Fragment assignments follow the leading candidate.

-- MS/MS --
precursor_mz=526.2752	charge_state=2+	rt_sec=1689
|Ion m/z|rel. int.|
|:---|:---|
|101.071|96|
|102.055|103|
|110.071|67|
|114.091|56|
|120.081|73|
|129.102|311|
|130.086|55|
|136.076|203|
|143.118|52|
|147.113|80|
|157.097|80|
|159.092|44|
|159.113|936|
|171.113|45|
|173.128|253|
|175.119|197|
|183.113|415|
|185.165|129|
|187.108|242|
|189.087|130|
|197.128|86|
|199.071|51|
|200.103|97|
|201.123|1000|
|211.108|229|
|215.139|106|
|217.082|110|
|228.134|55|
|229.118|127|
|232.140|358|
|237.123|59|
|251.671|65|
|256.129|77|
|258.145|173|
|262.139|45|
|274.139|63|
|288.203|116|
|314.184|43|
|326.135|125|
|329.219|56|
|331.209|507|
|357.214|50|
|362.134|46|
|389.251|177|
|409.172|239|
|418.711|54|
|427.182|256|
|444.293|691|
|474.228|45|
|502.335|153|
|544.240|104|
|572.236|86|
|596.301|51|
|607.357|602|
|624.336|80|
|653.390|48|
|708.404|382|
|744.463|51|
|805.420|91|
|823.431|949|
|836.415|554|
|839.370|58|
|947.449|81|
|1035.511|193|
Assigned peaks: 201.123: a2 | 823.431: y7 | 444.293: y4 | 607.357: y5 | 331.209: y3 | 708.404: y6 | 232.140: y2 | 129.102: int(VG-CO) | 427.182: b4-H2O | 211.108: b2-H2O | 136.076: imm Y | 175.119: y1 | 189.087: int(DT-CO) | 229.118: b2 | 326.135: b3-H2O | 217.082: int(DT) | 102.055: a1 | 805.420: y7-H2O | 157.097: int(VG) | 199.071: int(DT-H2O) | 314.184: y3-NH3
Candidate peptides:
1. EVDTYIVGR (0.99)
Modified residues: none
Molecular formula: C46H74N12O16
Theoretical neutral mass: 1050.5346 Da
Error: +1.2 ppm
Bond coverage: 7 of 8
Protein match: ATP synthase gamma chain (atpG, D6B6V4)
Taxon: Streptomyces albidoflavus
Neutral mass: 1050.536 Da
Stretches of unproven order: E1-V2

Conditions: The sample was digested using trypsin. Measured on Orbitrap Exploris 480 (HCD).